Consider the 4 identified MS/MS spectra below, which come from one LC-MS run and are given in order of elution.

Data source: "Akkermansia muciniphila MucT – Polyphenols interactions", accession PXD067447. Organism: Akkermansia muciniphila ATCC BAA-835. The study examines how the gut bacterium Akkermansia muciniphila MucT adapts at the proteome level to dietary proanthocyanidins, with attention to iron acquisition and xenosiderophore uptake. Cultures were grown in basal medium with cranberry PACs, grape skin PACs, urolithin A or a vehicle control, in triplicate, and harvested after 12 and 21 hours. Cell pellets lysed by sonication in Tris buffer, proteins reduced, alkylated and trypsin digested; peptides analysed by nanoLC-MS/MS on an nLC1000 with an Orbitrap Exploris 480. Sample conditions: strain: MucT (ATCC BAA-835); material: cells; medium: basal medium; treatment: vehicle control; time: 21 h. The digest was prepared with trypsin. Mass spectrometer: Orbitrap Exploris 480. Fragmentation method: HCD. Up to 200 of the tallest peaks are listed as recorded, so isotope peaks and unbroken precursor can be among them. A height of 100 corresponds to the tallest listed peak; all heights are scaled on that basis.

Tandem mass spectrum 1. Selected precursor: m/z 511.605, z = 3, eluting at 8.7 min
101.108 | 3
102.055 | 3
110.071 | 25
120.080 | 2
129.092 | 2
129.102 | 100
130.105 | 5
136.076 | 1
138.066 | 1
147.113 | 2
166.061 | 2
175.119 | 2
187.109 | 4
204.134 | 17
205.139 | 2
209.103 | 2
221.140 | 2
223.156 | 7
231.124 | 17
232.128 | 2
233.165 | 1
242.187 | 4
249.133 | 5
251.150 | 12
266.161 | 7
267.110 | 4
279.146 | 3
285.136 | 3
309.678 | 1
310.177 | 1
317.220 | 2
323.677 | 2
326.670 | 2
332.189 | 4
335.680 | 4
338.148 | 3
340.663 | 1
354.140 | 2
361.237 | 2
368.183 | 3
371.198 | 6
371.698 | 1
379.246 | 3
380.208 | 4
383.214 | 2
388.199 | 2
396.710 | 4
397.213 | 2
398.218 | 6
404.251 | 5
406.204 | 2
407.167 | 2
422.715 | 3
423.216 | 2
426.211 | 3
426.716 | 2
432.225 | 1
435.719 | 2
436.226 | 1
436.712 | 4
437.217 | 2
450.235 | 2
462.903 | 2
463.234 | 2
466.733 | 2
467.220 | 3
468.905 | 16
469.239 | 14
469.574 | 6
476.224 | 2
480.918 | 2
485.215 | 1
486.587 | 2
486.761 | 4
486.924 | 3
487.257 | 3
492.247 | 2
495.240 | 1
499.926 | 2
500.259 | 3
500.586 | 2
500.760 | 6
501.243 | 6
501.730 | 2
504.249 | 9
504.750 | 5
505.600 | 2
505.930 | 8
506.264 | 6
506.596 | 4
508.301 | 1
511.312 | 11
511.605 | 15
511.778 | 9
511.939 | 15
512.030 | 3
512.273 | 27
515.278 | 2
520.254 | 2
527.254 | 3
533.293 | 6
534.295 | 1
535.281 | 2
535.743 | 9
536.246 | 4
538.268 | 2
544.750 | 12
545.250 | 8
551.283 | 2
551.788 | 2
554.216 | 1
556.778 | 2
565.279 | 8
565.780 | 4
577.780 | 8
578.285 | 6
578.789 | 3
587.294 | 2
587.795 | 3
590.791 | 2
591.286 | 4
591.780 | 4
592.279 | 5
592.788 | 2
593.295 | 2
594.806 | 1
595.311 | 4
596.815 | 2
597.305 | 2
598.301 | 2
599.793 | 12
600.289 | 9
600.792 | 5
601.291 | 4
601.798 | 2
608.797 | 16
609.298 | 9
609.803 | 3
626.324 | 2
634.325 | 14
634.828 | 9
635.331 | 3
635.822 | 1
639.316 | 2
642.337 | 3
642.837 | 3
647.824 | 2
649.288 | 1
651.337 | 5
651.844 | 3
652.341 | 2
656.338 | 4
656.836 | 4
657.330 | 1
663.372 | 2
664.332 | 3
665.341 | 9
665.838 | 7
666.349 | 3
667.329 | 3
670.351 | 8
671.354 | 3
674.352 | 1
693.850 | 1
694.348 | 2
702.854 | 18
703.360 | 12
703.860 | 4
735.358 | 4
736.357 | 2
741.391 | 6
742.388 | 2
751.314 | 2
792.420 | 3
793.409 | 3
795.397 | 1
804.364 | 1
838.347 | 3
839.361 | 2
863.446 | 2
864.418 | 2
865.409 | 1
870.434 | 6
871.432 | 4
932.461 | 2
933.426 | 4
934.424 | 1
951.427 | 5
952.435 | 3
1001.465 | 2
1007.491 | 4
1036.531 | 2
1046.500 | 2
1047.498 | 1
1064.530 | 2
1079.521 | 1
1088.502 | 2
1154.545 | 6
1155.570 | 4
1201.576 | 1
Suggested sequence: KHLFHEAHESLKG, probability 0.99
Molecular formula: C69H105N21O19 | Matched intensity: 53% | Protein match: Transporter, hydrophobe/amphiphile efflux-1 (HAE1) family (Amuc_2042, B2UP81) | Position in protein: 1059-1071 | Observed mass: 1531.793 Da | Residues whose order the peaks leave open: K12-G13
Marked peaks: a1 = 101.108 | immonium E = 102.055 | immonium H = 110.071 | immonium F = 120.080 | y2-17 = 187.109 | y2 = 204.134 | y2 M+1 = 205.139 | int AH = 209.103 | int HL-28 = 223.156 | int LK = 242.187 | b2-17 = 249.133 | int HL = 251.150 | b2 = 266.161 | int HE = 267.110 | int FH = 285.136 | y3 = 317.220 | b5-17(2+) = 323.677 | b5(2+) = 332.189 | y6(2+) = 335.680 | int HEA = 338.148 | int HES = 354.140 | b3-18 = 361.237 | y7(2+) = 371.198 | y7(2+) M+1 = 371.698 | b3 = 379.246 | b6-17(2+) = 388.199 | b6(2+) = 396.710 | b6(2+) M+1 = 397.213 | int HLF = 398.218 | y4 = 404.251 | y11(3+) = 423.216 | b7(2+) = 432.225 | y8(2+) = 435.719 | y12(3+) = 468.905 | y12(3+) M+1 = 469.239 | y12(3+) M+2 = 469.574 | int FHEA = 485.215 | b8-17(2+) = 492.247 | y9-18(2+) = 495.240 | b8(2+) = 500.760 | y9(2+) = 504.249 | y9(2+) M+1 = 504.750 | precursor-18(3+) = 505.600 | precursor-17(3+) = 505.930 | precursor-17(3+) M+1 = 506.264 | precursor-17(3+) M+2 = 506.596 | b4-18 = 508.301 | precursor(3+) = 511.605 | precursor(3+) M+1 = 511.939 | y5-18 = 515.278 | y5 = 533.293 | y5 M+1 = 534.295 | int HLFH = 535.281 | b9(2+) = 565.279 | b9(2+) M+1 = 565.780 | y10(2+) = 577.780 | y10(2+) M+1 = 578.285 | y10(2+) M+2 = 578.789 | b10-18(2+) = 599.793 | b10-18(2+) M+1 = 600.289 | b10-18(2+) M+2 = 600.792 | b10-18(2+) M+3 = 601.291 | b10(2+) = 608.797 | b10(2+) M+1 = 609.298 | b10(2+) M+2 = 609.803 | y11(2+) = 634.325 | y11(2+) M+1 = 634.828 | y11(2+) M+2 = 635.331 | b11-18(2+) = 656.338 | b11-18(2+) M+1 = 656.836 | b5 = 663.372 | b11(2+) = 665.341 | b11(2+) M+1 = 665.838 | y6 = 670.351 | y6 M+1 = 671.354 | y12-18(2+) = 693.850 | y12-17(2+) = 694.348 | y12(2+) = 702.854 | y12(2+) M+1 = 703.360 | y12(2+) M+2 = 703.860 | y7 = 741.391 | y7 M+1 = 742.388 | b6 = 792.420 | b7 = 863.446 | y8 = 870.434 | y8 M+1 = 871.432 | y9 = 1007.491

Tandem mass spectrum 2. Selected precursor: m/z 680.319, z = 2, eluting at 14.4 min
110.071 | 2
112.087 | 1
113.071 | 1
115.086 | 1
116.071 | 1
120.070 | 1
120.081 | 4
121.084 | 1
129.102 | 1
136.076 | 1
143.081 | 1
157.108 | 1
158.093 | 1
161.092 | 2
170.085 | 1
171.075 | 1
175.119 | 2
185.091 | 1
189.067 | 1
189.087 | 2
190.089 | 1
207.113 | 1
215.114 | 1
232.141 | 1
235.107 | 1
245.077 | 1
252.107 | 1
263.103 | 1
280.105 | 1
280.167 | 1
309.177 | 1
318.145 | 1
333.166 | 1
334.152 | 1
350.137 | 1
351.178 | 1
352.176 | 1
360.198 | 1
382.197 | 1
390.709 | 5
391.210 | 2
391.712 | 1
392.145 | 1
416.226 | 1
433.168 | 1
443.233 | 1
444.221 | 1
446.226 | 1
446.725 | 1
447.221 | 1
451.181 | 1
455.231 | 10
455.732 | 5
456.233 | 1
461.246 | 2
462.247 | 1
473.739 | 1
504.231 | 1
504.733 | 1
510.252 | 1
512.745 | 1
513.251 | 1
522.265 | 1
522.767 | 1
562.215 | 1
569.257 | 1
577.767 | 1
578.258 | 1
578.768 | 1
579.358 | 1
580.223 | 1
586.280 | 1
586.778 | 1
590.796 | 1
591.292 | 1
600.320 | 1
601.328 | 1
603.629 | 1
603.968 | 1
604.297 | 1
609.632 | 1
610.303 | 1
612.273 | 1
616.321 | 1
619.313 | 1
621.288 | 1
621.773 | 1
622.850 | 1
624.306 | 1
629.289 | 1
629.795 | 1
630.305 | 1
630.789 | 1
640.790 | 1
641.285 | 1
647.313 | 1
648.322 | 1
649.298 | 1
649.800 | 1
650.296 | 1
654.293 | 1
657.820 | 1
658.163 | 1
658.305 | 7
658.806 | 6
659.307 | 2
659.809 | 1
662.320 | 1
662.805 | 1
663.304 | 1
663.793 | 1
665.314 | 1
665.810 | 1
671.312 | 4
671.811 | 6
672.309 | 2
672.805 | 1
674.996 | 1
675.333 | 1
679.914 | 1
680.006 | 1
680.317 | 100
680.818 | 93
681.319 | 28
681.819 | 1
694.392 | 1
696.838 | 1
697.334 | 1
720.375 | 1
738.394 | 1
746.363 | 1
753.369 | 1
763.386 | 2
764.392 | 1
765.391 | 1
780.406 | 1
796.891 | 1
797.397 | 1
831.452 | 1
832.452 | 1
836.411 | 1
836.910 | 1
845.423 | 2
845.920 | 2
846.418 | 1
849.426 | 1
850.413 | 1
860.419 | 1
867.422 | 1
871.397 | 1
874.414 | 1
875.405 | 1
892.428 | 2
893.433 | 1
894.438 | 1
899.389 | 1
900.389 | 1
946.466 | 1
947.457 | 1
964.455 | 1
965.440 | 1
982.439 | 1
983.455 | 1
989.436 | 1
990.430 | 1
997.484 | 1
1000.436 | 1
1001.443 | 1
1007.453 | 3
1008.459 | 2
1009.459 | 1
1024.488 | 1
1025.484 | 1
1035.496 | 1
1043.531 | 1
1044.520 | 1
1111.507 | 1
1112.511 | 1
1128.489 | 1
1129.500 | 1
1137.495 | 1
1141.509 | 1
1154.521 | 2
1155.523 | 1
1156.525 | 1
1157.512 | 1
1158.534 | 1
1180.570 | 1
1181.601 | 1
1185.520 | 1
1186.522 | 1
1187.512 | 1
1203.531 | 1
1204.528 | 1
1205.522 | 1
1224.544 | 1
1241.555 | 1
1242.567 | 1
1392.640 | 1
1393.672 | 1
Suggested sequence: TSFDEYRTQGR, probability 0.99
Molecular formula: C57H86N18O21 | Matched intensity: 84% | Protein match: DNA topoisomerase (ATP-hydrolyzing) (Amuc_1286, B2URM6) | Position in protein: 759-769 | Observed mass: 1358.623 Da | Residues whose order the peaks leave open: none
Marked peaks: immonium R-17 = 112.087 | immonium F = 120.081 | immonium F M+1 = 121.084 | immonium Y = 136.076 | y1-18 = 157.108 | y1-17 = 158.093 | a2 = 161.092 | b2-18 = 171.075 | y1 = 175.119 | b2 = 189.087 | b2 M+1 = 190.089 | int SF-28 = 207.113 | y2-17 = 215.114 | y2 = 232.141 | int SF = 235.107 | int DE = 245.077 | int FD = 263.103 | y5(2+) = 309.177 | b3-18 = 318.145 | int SFD = 350.137 | y3 = 360.198 | y6-17(2+) = 382.197 | y6(2+) = 390.709 | y6(2+) M+1 = 391.210 | y6(2+) M+2 = 391.712 | int FDE = 392.145 | b4-18 = 433.168 | y4-18 = 443.233 | y4-17 = 444.221 | y7-18(2+) = 446.226 | y7-18(2+) M+1 = 446.725 | b4 = 451.181 | y7(2+) = 455.231 | y7(2+) M+1 = 455.732 | y7(2+) M+2 = 456.233 | y4 = 461.246 | y4 M+1 = 462.247 | y8-17(2+) = 504.231 | y8-17(2+) M+1 = 504.733 | y8(2+) = 512.745 | y8(2+) M+1 = 513.251 | b5-18 = 562.215 | y9-17(2+) = 577.767 | b5 = 580.223 | y9(2+) = 586.280 | y9(2+) M+1 = 586.778 | y5-17 = 600.320 | y5-17 M+1 = 601.328 | y10-17(2+) = 621.288 | y10(2+) = 629.795 | precursor-18(2+) = 671.312 | precursor-17(2+) = 671.811 | precursor-17(2+) M+1 = 672.309 | precursor-17(2+) M+2 = 672.805 | precursor(2+) = 680.317 | precursor(2+) M+1 = 680.818 | precursor(2+) M+2 = 681.319 | precursor(2+) M+3 = 681.819 | y6-17 = 763.386 | y6-17 M+1 = 764.392 | y6-17 M+2 = 765.391 | y6 = 780.406 | a7 = 871.397 | y7-17 = 892.428 | y7-17 M+1 = 893.433 | y7-17 M+2 = 894.438 | b7 = 899.389 | b7 M+1 = 900.389 | b8 = 1000.436 | b8 M+1 = 1001.443 | y8-17 = 1007.453 | y8-17 M+1 = 1008.459 | y8-17 M+2 = 1009.459 | y8 = 1024.488 | y8 M+1 = 1025.484 | b9 = 1128.489 | b9 M+1 = 1129.500 | y9-17 = 1154.521 | y9-17 M+1 = 1155.523 | y9-17 M+2 = 1156.525 | b10 = 1185.520 | b10 M+1 = 1186.522 | y10-17 = 1241.555 | y10-17 M+1 = 1242.567
Further peaks fit a co-eluting peptide: VNHPSLPDHPDHDLYKR/3 at m/z 680.67, with b3 = 351.178 | y4 = 579.358 | y5 = 694.392 | y6 = 831.452 | b9 = 997.484 | y8 = 1043.531

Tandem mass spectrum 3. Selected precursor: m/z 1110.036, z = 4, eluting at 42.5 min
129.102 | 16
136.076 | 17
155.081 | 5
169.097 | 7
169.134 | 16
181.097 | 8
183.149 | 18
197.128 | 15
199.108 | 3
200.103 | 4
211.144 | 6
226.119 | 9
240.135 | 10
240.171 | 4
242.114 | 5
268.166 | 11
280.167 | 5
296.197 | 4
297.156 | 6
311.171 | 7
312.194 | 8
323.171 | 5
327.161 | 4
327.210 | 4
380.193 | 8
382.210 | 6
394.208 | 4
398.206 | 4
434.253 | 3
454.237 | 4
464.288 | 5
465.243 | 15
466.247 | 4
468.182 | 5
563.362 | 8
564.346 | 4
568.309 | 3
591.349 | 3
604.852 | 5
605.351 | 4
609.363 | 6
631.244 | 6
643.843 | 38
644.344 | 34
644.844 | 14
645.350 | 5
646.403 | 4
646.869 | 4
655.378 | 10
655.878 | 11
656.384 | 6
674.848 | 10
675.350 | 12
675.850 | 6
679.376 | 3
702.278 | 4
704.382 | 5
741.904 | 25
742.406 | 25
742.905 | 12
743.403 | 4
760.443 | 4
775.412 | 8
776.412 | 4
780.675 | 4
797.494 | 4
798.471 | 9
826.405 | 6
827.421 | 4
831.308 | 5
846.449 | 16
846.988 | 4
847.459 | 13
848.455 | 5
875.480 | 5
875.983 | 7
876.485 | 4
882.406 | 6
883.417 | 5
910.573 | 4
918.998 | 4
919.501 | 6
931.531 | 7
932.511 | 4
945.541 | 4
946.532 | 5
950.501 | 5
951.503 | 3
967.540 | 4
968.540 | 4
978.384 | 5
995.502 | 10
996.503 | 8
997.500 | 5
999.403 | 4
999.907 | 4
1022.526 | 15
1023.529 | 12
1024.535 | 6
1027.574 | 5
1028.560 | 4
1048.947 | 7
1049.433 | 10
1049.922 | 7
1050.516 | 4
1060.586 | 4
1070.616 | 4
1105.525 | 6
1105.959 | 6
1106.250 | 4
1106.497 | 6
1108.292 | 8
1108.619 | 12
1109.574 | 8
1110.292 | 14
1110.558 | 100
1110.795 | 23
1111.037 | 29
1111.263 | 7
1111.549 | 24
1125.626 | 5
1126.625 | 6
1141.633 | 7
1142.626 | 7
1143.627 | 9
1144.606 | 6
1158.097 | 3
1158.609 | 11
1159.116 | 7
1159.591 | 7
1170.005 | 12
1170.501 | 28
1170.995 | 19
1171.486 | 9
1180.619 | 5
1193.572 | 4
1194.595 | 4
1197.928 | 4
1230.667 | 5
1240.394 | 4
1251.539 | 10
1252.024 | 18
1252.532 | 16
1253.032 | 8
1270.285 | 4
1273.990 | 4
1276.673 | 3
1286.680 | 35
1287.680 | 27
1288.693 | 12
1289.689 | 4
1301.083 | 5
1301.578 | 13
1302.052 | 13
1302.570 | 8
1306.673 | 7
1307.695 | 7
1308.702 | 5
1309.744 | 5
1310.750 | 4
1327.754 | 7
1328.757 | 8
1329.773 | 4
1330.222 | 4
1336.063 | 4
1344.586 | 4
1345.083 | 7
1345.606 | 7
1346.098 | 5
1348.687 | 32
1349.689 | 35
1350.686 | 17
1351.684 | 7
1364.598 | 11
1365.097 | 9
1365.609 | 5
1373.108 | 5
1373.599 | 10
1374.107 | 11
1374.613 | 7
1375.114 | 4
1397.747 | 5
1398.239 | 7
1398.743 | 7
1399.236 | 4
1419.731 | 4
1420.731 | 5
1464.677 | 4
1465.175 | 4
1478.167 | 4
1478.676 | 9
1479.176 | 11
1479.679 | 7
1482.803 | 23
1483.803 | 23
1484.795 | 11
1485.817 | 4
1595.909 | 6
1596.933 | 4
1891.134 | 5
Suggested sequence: SENHYAEFSECSMKPQEVLEYVSGPIPVPEEGEVLVRMK, probability 0.90
Molecular formula: C195H302N48O64S3 | Matched intensity: 38% | Protein match: enoyl-[acyl-carrier-protein] reductase (Amuc_1190, B2URD0) | Position in protein: 2-40 | Observed mass: 4436.115 Da | Residues whose order the peaks leave open: S1-H4, E7-F8, S9-K14, P15-E17, L19-E20, P27-V28, P29-E30, G32-V34, L35-V36, R37-K39
Marked peaks: y1-18 = 129.102 | immonium Y = 136.076 | int SGP = 242.114 | int GPI = 268.166 | y3 = 434.253 | b4 = 468.182 | b5 = 631.244 | y11(2+) = 643.843 | y11(2+) M+1 = 644.344 | y11(2+) M+2 = 644.844 | y11(2+) M+3 = 645.350 | y5 = 646.403 | b6 = 702.278 | y13(2+) = 741.904 | y13(2+) M+1 = 742.406 | y13(2+) M+2 = 742.905 | y13(2+) M+3 = 743.403 | y15(2+) = 846.988 | y16(2+) = 875.480 | y16(2+) M+1 = 875.983 | y16(2+) M+2 = 876.485 | y17(2+) = 918.998 | y17(2+) M+1 = 919.501 | y8 = 931.531 | y18(2+) = 968.540 | b8 = 978.384 | b17(2+) = 999.403 | b17(2+) M+1 = 999.907 | b18(2+) = 1048.947 | y9 = 1060.586 | precursor-18(4+) = 1105.525 | b20(2+) = 1170.005 | b20(2+) M+1 = 1170.501 | b20(2+) M+2 = 1170.995 | b20(2+) M+3 = 1171.486 | b21(2+) = 1251.539 | y23-17(2+) = 1276.673 | y11 = 1286.680 | y11 M+1 = 1287.680 | y11 M+2 = 1288.693 | y11 M+3 = 1289.689 | b22(2+) = 1301.083 | b22(2+) M+1 = 1301.578 | b23-17(2+) = 1336.063 | b23(2+) = 1344.586 | b23(2+) M+1 = 1345.083 | b24-17(2+) = 1364.598 | b24-17(2+) M+1 = 1365.097 | b24-17(2+) M+2 = 1365.609 | b24(2+) = 1373.108 | b24(2+) M+1 = 1373.599 | b24(2+) M+2 = 1374.107 | b24(2+) M+3 = 1374.613 | y25(2+) = 1397.747 | y25(2+) M+1 = 1398.239 | y25(2+) M+2 = 1398.743 | y25(2+) M+3 = 1399.236 | b26(2+) = 1478.167 | b26(2+) M+1 = 1478.676 | b26(2+) M+2 = 1479.176 | b26(2+) M+3 = 1479.679 | y13 = 1482.803 | y13 M+1 = 1483.803 | y13 M+2 = 1484.795 | y14 = 1595.909

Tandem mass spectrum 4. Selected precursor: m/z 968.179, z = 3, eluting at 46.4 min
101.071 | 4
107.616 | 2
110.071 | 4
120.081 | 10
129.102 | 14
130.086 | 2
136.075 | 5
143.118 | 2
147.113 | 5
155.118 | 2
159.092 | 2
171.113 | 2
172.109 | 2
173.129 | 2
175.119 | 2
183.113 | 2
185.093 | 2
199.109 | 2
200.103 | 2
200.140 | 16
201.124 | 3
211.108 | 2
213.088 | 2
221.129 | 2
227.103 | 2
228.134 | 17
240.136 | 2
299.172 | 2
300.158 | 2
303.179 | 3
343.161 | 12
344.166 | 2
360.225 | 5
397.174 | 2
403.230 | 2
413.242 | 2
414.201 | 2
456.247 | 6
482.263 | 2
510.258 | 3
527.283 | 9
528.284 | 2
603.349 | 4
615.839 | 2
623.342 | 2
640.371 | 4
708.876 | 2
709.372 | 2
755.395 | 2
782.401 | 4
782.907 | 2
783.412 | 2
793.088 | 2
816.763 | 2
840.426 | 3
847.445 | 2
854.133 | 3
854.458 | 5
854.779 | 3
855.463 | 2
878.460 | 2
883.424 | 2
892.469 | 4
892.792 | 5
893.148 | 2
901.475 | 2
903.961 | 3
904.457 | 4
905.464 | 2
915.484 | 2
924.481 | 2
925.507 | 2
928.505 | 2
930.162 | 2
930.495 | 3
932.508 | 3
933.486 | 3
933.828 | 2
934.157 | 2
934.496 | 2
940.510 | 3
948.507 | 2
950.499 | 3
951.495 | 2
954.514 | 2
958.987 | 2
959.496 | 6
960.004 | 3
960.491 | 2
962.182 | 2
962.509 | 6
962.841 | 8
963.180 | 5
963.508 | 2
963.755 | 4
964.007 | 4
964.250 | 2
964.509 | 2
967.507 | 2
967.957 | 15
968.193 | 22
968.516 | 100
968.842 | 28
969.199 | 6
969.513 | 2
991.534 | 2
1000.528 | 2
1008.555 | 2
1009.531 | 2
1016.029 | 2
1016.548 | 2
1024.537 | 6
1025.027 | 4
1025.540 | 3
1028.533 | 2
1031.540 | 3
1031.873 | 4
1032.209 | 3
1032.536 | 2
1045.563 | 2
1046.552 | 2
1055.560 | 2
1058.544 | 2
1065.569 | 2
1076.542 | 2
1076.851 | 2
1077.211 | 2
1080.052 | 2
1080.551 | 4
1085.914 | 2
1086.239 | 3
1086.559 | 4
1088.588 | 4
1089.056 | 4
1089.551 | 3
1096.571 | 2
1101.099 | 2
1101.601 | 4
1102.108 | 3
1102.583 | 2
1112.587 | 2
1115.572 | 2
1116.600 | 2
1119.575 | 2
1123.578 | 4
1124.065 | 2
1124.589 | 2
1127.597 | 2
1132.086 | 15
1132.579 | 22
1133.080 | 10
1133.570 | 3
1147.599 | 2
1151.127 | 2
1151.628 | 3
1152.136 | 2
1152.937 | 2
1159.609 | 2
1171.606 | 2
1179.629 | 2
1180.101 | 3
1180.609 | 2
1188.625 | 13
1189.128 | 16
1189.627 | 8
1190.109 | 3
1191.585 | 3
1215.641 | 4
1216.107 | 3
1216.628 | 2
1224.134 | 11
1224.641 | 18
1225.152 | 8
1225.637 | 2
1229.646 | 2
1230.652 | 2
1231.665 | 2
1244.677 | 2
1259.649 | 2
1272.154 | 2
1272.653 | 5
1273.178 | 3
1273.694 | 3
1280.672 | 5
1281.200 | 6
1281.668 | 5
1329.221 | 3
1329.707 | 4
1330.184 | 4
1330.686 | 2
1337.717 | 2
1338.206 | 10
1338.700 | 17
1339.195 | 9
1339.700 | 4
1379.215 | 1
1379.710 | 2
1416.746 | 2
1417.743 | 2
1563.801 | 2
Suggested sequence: NLDLALSQIQKDFGENAIMRLGDNVK, probability 0.99
Molecular formula: C125H208N36O41S | Matched intensity: 47% | Protein match: Protein RecA (recA, B2UPW5) | Position in protein: 21-46 | Observed mass: 2901.515 Da | Residues whose order the peaks leave open: S7-Q8, I9-Q10, K11-D12, G14-E15, N16-I18, M19-D23, N24-V25
Marked peaks: immonium Q = 101.071 | immonium F = 120.081 | y1-18 = 129.102 | y1-17 = 130.086 | int LG-28 = 143.118 | y1 = 147.113 | int LG = 171.113 | int LS-28 = 173.129 | int LS-18 = 183.113 | a2 = 200.140 | int LS = 201.124 | b2-17 = 211.108 | b2 = 228.134 | int NAI = 299.172 | int DLA = 300.158 | b3 = 343.161 | b3 M+1 = 344.166 | y3 = 360.225 | int LDLA = 413.242 | b4 = 456.247 | b5-17 = 510.258 | b5 = 527.283 | b5 M+1 = 528.284 | y11(2+) = 615.839 | b6-17 = 623.342 | b6 = 640.371 | y13(2+) = 708.876 | y13(2+) M+1 = 709.372 | y14(2+) = 782.401 | y14(2+) M+1 = 782.907 | y14(2+) M+2 = 783.412 | y24(3+) = 892.469 | y16(2+) = 903.961 | y16(2+) M+1 = 904.457 | y8-17 = 915.484 | y25(3+) = 930.162 | y25(3+) M+1 = 930.495 | y8 = 932.508 | y17-18(2+) = 958.987 | y17-17(2+) = 959.496 | y17-17(2+) M+1 = 960.004 | precursor-18(3+) = 962.182 | precursor-17(3+) = 962.509 | precursor-17(3+) M+1 = 962.841 | precursor-17(3+) M+2 = 963.180 | precursor-17(3+) M+3 = 963.508 | y18-17(2+) = 1016.029 | y18(2+) = 1024.537 | y19-17(2+) = 1080.052 | y19-17(2+) M+1 = 1080.551 | y20-17(2+) = 1123.578 | y20(2+) = 1132.086 | y20(2+) M+1 = 1132.579 | y20(2+) M+2 = 1133.080 | y21-18(2+) = 1179.629 | y21-17(2+) = 1180.101 | y21-17(2+) M+1 = 1180.609 | y21(2+) = 1188.625 | y21(2+) M+1 = 1189.128 | y21(2+) M+2 = 1189.627 | y22-17(2+) = 1215.641 | y22(2+) = 1224.134 | y22(2+) M+1 = 1224.641 | y22(2+) M+2 = 1225.152 | y11 = 1230.652 | y11 M+1 = 1231.665 | b23(2+) = 1272.154 | b23(2+) M+1 = 1272.653 | y23(2+) = 1280.672 | y24(2+) = 1338.206 | y24(2+) M+1 = 1338.700 | y24(2+) M+2 = 1339.195 | y24(2+) M+3 = 1339.700 | y13 = 1416.746 | y13 M+1 = 1417.743 | y14 = 1563.801